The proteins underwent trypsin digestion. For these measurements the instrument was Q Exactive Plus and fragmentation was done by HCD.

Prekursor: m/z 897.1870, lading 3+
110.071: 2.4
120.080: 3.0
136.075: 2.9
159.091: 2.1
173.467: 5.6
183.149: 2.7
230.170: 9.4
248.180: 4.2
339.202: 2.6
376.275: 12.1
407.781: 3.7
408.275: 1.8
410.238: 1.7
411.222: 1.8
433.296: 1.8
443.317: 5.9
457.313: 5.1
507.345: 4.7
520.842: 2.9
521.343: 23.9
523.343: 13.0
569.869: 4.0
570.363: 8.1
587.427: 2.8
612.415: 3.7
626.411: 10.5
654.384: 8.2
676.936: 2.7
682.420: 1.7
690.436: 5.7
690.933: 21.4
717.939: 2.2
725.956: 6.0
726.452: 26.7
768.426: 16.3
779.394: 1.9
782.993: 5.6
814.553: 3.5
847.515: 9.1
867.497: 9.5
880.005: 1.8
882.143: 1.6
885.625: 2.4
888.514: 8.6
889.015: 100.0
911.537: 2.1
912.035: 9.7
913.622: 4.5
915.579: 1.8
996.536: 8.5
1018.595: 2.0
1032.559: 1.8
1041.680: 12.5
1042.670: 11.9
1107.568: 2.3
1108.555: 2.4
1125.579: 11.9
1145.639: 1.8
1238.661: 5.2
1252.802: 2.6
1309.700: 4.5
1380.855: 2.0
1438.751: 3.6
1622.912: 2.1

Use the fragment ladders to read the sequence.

The 3+ precursor at m/z 897.1870 corresponds to a neutral mass of 2688.539 Da.

The y-ion series, read from the C-terminus, with a start of 19.018 (water plus a proton):
y1 376.275: +357.257 = K(+229.16)
y2 523.343: +147.068 = F
y3 654.384: +131.041 = M
y4 768.426: +114.042 = N
y5 867.497: +99.071 = V
y6 996.536: +129.039 = E
y7 1125.579: +129.043 = E
y8 1238.661: +113.082 = L/I
y9 1309.700: +71.039 = A
y10 1438.751: +129.051 = a gap consistent with E
From the last y ion to the whole peptide (MH+): 1250.80 = a gap (residues unknown)

In the b series, reading runs from the N-terminus and begins at a proton (1.007):
b1 587.427: +586.420 = K(+229.16) with the terminal +229.16
b3 814.553: +227.126 = maybe A + R, or L/I + N, or Q + V; order not shown
b4 913.622: +99.069 = V
b5 1041.680: +128.058 = Q
b ion 1380.855: +339.175 = a gap (residues unknown)

b 1041.680 plus y 1438.751 differs from the neutral mass plus two protons by 210.12 = maybe L/I + P; order not shown

What the steps support is [+229.1629]-K[+229.1629][227.126 Da]VQ[210.12 Da][129.051 Da]ALEEVNMFK[+229.1629]; they leave the rest open. Mass does not tell L from I, so L stands for either.

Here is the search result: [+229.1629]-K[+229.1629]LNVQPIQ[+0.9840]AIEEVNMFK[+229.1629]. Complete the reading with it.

LN accounts for the 227.126 gap (calc. 227.127).
PI accounts for the 210.12 gap (calc. 210.137).
Q[+0.9840] accounts for the 129.051 gap (calc. 129.043).
Its calculated mass is 2688.549 Da, and the precursor gives 2688.539.

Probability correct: 98%
Peak assignments:
726.452 → b9^2
521.343 → b5^2
690.933 → b8^2
768.426 → y4
523.343 → y2
1041.680 → b5
376.275 → y1
1125.579 → y7
626.411 → b7^2
912.035 → b12^2
867.497 → y5
230.170 → whole tag
847.515 → b11^2
996.536 → y6
654.384 → y3
782.993 → b10^2
1238.661 → y8
457.313 → b4^2
913.622 → b4
1309.700 → y9
569.869 → b6^2
407.781 → b3^2
1438.751 → y10
814.553 → b3
120.080 → immonium F
587.427 → b1
339.202 → int QPI
1108.555 → y7-17
885.625 → a4
1107.568 → y7-18
717.939 → b9-17^2
1380.855 → b8
1018.595 → b14^2
411.222 → int PIQ[+0.9840]A
682.420 → b8-17^2